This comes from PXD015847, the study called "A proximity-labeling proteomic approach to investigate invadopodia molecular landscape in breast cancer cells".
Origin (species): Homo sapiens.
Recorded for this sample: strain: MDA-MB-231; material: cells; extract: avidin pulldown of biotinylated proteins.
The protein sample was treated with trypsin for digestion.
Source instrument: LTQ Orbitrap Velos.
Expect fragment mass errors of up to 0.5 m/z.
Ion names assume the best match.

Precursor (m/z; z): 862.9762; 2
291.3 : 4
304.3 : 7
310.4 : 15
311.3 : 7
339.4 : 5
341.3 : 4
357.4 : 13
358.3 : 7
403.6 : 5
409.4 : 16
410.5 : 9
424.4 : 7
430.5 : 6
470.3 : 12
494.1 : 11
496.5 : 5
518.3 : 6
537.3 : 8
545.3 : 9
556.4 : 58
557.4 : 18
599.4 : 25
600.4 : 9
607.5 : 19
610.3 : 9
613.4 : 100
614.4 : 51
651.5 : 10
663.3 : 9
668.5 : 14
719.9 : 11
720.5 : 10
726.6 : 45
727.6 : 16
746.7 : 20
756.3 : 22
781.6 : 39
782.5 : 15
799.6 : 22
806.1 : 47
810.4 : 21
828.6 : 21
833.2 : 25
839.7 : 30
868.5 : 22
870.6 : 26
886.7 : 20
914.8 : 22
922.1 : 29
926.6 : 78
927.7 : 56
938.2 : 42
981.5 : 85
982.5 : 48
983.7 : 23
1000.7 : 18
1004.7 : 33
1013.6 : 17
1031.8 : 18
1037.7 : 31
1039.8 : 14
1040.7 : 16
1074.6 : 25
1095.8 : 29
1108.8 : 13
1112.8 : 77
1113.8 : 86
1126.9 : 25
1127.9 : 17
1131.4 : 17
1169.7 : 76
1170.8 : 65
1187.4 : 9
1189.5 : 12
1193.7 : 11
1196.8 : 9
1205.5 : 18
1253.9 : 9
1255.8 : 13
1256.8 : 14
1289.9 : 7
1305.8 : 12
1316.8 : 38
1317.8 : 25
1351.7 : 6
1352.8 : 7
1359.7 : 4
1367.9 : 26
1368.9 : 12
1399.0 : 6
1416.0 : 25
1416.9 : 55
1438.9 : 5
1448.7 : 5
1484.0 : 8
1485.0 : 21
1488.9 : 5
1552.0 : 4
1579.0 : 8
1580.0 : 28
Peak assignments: 310.4 [y(2) +YK] | 409.4 [y(3) +V] | 556.4 [y(4) +F] | 613.4 [y(5) +G] | 726.6 [y(6) +L] | 839.7 [y(7) +L] | 926.6 [y(8) +S] | 1039.8 [y(9) +L] | 1126.9 [y(10) +S] | 1255.8 [y(11) +E] | 1484.0 [y(13) +DL] | 357.4 [b(3) +(cam)-ALD] | 470.3 [b(4) +L] | 599.4 [b(5) +E] | 799.6 [b(7) +SL] | 886.7 [b(8) +S] | 1112.8 [b(10) +LL] | 1169.7 [b(11) +G] | 1316.8 [b(12) +F] | 1416.0 [b(13) +V] | 1579.0 [b(14) +Y] | 1351.7 [y(12)-NH3] | 1580.0 [y(14)-NH3] | 339.4 [b(3)-H2O] | 668.5 [b(6)-H2O] | 781.6 [b(7)-H2O] | 868.5 [b(8)-H2O] | 557.4 [y(4) M+1] | 600.4 [b(5) M+1] | 614.4 [y(5) M+1] | 727.6 [y(6) M+1] | 782.5 [b(7)-H2O M+1] | 927.7 [y(8) M+1] | 1127.9 [y(10) M+1] | 1170.8 [b(11) M+1] | 1317.8 [b(12) M+1]
Best candidate: (cam)-ALDLESLSLLGFVYK
How sure: toss-up
Not ruled out: ALD(cam)LESLSLLGFVYK (long shot)